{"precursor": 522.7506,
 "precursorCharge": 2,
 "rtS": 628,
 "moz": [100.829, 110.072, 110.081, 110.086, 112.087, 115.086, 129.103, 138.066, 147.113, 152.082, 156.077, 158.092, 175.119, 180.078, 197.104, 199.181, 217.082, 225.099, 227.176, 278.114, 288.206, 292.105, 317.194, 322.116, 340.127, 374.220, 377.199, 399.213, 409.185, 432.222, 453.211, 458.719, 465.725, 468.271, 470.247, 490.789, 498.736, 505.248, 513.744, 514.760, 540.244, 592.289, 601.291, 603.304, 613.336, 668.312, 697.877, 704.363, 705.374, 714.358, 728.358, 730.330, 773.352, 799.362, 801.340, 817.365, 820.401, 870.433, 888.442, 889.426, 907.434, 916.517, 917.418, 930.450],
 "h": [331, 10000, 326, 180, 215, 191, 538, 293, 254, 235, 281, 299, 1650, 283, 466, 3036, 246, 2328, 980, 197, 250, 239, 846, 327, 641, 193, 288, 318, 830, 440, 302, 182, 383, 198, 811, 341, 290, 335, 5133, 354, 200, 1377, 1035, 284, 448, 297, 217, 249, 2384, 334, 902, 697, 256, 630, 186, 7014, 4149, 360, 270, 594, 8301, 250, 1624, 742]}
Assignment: HSDLSQMAR - 99%
Intensity explained: 57%
Cleavages seen: 7 of 8
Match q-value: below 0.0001
Source protein: Formate acetyltransferase, putative (DVU_2272, Q729S7)
Protein's organism: Nitratidesulfovibrio vulgaris
Measured neutral mass: 1043.487 Da
Order taken from the database: M7-A8
Peak labels:
110.072	immonium H
907.434	y_8+
513.744	precursor-H2O++
820.401	y_7+
705.374	y_6+
225.099	b_2+
175.119	y_1+
592.289	y_5+
340.127	b_3+
889.426	y_8-H2O+
197.104	a_2+
322.116	b_3-H2O+
453.211	b_4+
158.092	y_1-NH3+
377.199	y_3+
112.087	immonium R-NH3
540.244	b_5+
Another precursor seems to contribute: IISEMAHSR (2+), giving b_2+ 227.176, y_3+ 399.213, y_4+ 470.247, y_5+ 601.291, y_6+ 730.330, y_7+ 817.365, y_8+ 930.450

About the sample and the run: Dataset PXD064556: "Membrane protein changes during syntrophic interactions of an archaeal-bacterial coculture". Species listed for the study: Nitratidesulfovibrio vulgaris str. Hildenborough and Methanococcus maripaludis S2. Experimental condition: material: whole cells; medium: CCMA medium, anaerobic, 37 °C; time: stationary phase. Peptides were produced with trypsin as the protease. Acquisition: HCD on Orbitrap Exploris 480.